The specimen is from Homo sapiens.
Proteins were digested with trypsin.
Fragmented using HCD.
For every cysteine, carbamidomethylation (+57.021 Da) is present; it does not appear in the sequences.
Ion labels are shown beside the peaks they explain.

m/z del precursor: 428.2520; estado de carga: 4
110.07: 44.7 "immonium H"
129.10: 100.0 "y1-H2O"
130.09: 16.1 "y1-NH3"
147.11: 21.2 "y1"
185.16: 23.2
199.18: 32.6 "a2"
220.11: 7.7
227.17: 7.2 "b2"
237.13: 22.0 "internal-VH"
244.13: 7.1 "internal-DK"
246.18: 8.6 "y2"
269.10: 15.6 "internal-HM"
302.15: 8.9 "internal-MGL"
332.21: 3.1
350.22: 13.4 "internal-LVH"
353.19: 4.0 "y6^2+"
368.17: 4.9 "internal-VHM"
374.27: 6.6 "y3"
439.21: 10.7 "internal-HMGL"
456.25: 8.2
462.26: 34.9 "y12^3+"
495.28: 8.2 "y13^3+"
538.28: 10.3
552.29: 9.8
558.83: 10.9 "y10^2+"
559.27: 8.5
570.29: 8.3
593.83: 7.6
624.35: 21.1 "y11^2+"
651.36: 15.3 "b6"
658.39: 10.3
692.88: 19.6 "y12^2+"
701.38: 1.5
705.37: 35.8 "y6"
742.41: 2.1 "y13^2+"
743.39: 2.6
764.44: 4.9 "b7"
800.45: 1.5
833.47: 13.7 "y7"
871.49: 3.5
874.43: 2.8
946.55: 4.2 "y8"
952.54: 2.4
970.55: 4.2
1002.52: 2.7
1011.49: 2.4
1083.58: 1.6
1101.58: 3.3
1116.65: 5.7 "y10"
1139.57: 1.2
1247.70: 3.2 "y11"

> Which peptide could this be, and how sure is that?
{"LLVHMGLLKSEDKVK": 0.99}

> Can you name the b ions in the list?
b2, b6 and b7.

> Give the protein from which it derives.
Ran GTPase-activating protein 1 (RANGAP1, P46060), residues 516 to 530.